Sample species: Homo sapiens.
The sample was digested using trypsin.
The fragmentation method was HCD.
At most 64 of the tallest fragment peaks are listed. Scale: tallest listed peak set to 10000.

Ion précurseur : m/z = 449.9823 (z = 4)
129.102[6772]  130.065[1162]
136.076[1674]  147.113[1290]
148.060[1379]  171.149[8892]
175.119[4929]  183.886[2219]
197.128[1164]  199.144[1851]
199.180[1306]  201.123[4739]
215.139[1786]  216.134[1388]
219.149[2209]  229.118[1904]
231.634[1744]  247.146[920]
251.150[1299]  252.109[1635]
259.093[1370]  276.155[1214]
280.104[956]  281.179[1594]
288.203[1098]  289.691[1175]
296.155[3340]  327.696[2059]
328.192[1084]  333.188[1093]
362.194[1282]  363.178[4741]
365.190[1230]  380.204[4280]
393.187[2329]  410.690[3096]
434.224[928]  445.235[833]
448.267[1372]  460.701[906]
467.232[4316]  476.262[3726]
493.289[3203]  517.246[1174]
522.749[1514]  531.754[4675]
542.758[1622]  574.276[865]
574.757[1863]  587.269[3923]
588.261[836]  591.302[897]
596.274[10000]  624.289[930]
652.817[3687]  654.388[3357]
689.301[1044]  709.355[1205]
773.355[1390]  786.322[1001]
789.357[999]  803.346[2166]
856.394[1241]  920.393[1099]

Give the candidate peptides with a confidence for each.
KNHLIEEINDEMRR - 99%

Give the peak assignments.
175.12 is y1, 231.63 is y3(2+), 247.15 is b4(2+), 251.15 is int(HL), 252.11 is int(NH), 259.09 is int(EE), 296.16 is y4(2+), 362.19 is b3-H2O, 363.18 is b3-NH3, 365.19 is int(NHL), 380.20 is b3, 410.69 is y6(2+), 445.24 is y3-NH3, 467.23 is y7(2+), 476.26 is b4-NH3, 493.29 is b4, 522.75 is y8-H2O(2+), 531.75 is y8(2+), 574.28 is y4-NH3, 587.27 is y9-H2O(2+), 591.30 is y4, 596.27 is y9(2+), 652.82 is y10(2+), 689.30 is y5-NH3, 709.36 is y11(2+), 803.35 is y6-NH3

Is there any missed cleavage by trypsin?
Count: 2. Location: after K1 and R13.

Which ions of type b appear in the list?
b3 and b4.

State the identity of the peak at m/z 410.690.
mz=410.690; ion=y6(2+); description=the last 6 residues (NDEMRR), charge 2+

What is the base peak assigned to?
The signal at m/z 596.274 is annotated y9(2+): the last 9 residues (EEINDEMRR), charge 2+.